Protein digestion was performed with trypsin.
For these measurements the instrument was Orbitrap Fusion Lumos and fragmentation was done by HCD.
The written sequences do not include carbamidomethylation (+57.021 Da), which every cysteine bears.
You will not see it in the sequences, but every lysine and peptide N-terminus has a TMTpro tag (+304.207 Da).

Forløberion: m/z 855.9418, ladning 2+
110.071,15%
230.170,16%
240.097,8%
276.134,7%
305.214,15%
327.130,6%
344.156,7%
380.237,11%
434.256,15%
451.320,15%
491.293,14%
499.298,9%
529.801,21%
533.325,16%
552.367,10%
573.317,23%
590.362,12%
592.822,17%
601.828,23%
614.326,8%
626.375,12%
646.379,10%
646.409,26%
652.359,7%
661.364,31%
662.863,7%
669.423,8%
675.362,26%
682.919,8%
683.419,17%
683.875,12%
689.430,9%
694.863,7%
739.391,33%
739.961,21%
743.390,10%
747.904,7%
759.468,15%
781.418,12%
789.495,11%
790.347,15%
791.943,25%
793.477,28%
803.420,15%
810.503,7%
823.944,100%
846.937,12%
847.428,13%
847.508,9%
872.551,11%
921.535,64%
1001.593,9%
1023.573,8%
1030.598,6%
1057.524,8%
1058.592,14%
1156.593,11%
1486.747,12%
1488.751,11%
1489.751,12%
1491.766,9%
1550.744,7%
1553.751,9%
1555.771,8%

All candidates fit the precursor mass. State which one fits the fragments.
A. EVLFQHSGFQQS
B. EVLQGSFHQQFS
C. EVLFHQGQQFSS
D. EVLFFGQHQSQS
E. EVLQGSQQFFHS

EVLFQHSGFQQS (A).

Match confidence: confident, 99%
Interpreted peaks: [(921.54, "b5"), (739.39, "b10(2+)"), (793.48, "b4"), (646.41, "b3"), (675.36, "b9(2+)"), (573.32, "b7(2+)"), (601.83, "b8(2+)"), (529.80, "b6(2+)"), (592.82, "b8-H2O(2+)"), (533.33, "b2"), (110.07, "H immonium"), (790.35, "y7"), (434.26, "b1"), (305.21, "whole tag"), (803.42, "b11(2+)"), (1058.59, "b6"), (847.43, "precursor-NH3(2+)"), (846.94, "precursor-H2O(2+)"), (344.16, "y3-H2O"), (1030.60, "a6")]